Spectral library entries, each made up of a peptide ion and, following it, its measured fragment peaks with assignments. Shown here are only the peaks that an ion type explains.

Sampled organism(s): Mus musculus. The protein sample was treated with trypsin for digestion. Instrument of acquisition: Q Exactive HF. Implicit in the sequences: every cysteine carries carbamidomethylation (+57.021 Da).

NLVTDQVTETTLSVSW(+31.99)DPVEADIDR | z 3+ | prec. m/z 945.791
197.129	17 int PV
200.139	211 a2
201.124	17 int VT
228.134	133 b2
231.097	10 int TE
290.147	32 y2
309.193	21 b3-H2O
310.176	12 b3-NH3
326.173	11 int PVE
327.203	130 b3
345.141	30 int TDQ
403.230	149 y3
421.136	57 int SW(+31.99)D
428.249	10 b4
444.208	33 int VTDQ
512.234	25 int PVEAD
518.258	70 y4
543.278	21 b5
589.296	147 y5
653.330	11 b6-H2O
671.339	27 b6
700.331	26 y6-H2O
718.335	179 y6
753.368	22 b7-NH3
770.407	76 b7
817.401	47 y7
853.441	11 b8-H2O
854.429	24 b8-NH3
896.448	23 y8-H2O
897.429	26 y8-NH3
914.458	1000 y8
983.475	27 b9-NH3
1000.492	19 b9
1012.469	11 y9-NH3
1029.485	142 y9
1184.583	11 b11-H2O
1230.532	81 y10-NH3
1247.542	42 y10
1334.585	429 y11
1433.637	44 y12
1520.685	72 y13
Est. probability: 90%